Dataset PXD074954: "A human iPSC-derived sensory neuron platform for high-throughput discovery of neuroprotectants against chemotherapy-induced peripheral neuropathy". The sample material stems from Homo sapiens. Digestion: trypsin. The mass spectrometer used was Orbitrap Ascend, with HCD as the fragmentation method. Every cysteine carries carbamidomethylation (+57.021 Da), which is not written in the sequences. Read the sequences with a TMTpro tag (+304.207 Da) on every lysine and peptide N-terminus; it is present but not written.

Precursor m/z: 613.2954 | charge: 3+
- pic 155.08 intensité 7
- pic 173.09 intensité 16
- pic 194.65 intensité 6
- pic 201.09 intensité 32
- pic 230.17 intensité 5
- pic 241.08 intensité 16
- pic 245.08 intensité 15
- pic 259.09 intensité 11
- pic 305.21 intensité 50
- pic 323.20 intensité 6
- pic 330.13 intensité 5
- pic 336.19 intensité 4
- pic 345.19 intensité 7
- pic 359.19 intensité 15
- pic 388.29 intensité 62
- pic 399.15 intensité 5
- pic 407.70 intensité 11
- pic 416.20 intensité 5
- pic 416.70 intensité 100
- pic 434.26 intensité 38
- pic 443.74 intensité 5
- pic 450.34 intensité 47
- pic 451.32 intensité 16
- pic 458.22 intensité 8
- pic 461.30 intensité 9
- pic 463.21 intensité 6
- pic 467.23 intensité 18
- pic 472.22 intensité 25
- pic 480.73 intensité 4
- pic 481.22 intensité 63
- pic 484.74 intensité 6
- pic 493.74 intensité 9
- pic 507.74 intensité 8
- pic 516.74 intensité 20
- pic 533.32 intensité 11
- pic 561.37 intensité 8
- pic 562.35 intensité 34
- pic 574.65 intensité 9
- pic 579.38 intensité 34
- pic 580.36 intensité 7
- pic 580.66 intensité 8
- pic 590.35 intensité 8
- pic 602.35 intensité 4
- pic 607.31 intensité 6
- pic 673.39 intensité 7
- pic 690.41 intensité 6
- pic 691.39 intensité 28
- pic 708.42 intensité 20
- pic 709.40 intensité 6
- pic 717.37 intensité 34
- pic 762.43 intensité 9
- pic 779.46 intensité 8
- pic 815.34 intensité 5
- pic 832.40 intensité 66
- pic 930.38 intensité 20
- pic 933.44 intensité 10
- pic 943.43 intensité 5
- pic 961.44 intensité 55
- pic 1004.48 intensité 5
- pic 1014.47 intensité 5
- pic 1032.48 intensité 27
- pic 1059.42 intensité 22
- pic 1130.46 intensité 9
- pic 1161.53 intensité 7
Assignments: 451.32 y1; 832.40 y4; 416.70 y4++; 961.44 y5; 481.22 y5++; 1032.48 y6; 516.74 y6++; 1161.53 y7; 434.26 b1; 407.70 y4-H2O++; 943.43 y5-H2O; 472.22 y5-H2O++; 1014.47 y6-H2O; 507.74 y6-H2O++
Top candidate: EENEAES(ph)DVK 80%